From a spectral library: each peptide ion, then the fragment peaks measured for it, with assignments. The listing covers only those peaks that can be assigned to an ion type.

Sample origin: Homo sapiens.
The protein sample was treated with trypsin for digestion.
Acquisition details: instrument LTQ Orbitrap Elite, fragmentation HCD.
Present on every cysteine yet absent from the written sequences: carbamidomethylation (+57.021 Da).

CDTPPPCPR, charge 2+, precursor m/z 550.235
    133.043/18 a1
    167.118/2 internal-PP-28
    171.113/5 internal-TP-28
    181.096/3 internal-TP-18
    195.113/2 internal-PP
    199.107/2 internal-TP
    217.083/4 internal-DT
    248.070/5 a2
    255.144/2 y2-17
    258.055/3 b2-18
    265.131/5 y4^2
    272.172/5 y2
    276.065/33 b2
    313.658/29 y5^2
    349.118/2 a3
    359.102/7 b3-18
    362.184/32 y6^2
    377.112/24 b3
    403.702/4 y7-18^2
    432.202/3 y3
    512.226/2 y4-17
    529.255/31 y4
    609.280/5 y5-17
    626.307/76 y5
    706.333/6 y6-17
    723.360/100 y6
    824.408/20 y7
    939.432/5 y8
How sure: 0.99

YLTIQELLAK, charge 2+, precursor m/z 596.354
    129.102/5 y1-18
    130.086/4 y1-17
    136.075/100 immonium Y
    147.112/8 y1
    187.144/16 internal-LT-28
    197.127/6 internal-LT-18
    201.123/49 y2-17
    215.138/8 internal-LT
    218.151/11 y2
    240.097/4 internal-QE-18
    242.150/4 internal-IQ
    249.159/76 a2
    258.107/8 internal-QE
    277.156/20 b2
    331.233/10 y3
    360.191/10 b3-18
    371.194/11 internal-IQE
    378.200/6 b3
    444.316/10 y4
    484.273/5 internal-IQEL
    573.360/10 y5
    683.403/4 y6-18
    684.390/10 y6-17
    701.421/26 y6
    814.517/15 y7
    915.551/44 y8
    1028.635/4 y9
How sure: 0.99

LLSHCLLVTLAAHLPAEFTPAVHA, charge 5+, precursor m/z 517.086
    120.081/100 immonium F
    169.097/6 internal-PA
    199.179/11 a2
    209.102/6 y2-18
    225.099/2 internal-SH
    227.114/32 y2
    227.173/3 b2
    237.134/3 internal-VH
    247.640/24 y5^2
    268.165/3 internal-PAV
    280.139/3 internal-AAH
    298.137/5 internal-PAE
    326.179/8 y3
    393.220/6 internal-LAAH
    397.216/5 y4
    419.234/4 b7^2
    494.271/42 y5
    595.317/4 y6
    611.294/7 b5
    706.388/4 b13-18^2
    715.398/15 b13^2
    724.376/12 b6
    771.948/11 b14^2
    837.457/9 b7
    855.987/4 b16^2
    856.492/6 b16^2+i
    920.506/5 b17^2
    1019.567/4 b9-18
    1021.516/3 y10-18
    1292.744/4 b12
How sure: 0.99

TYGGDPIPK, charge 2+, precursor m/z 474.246
    129.102/12 y1-18
    130.086/1 y1-17
    136.075/23 immonium Y
    147.112/5 y1
    183.149/7 internal-PI-28
    193.097/7 internal-YG-28
    211.145/3 internal-PI
    221.093/1 internal-YG
    226.155/7 y2-18
    230.078/1 internal-GGD
    237.123/100 a2
    244.165/64 y2
    265.118/6 b2
    322.140/1 b3
    327.130/12 internal-GGDP
    393.141/3 internal-YGGD
    423.720/1 y8^2
    454.302/22 y4
    476.182/2 b5-18
    626.352/3 y6
    683.371/38 y7
    846.434/4 y8
How sure: 0.99